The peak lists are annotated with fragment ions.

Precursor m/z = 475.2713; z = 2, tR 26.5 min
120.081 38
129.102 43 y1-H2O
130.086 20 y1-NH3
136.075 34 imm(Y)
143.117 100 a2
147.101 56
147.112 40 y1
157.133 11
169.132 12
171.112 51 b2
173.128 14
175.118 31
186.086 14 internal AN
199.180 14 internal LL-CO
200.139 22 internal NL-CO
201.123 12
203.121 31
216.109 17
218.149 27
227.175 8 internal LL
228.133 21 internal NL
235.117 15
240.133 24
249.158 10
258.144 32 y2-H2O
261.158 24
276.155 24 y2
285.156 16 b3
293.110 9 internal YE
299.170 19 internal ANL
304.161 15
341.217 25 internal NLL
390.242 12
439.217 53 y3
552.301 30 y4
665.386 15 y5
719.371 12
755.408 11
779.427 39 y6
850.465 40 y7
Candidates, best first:
- VANLLYEK - 99%
Molecular formula: C44H72N10O13 | Mass error: +0.0 ppm | Matched intensity: 64% | Protein's organism: Mus musculus | Observed mass: 948.528 Da

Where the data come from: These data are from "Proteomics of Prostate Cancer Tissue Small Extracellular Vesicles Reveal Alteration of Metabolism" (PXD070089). The sample under study is from Mus musculus. Conditions of this sample: material: prostate tissue small extracellular vesicles; extract: ultracentrifugation with iodixanol density cushion. The proteins were cleaved with trypsin. How were the spectra acquired? On Q Exactive HF, using HCD.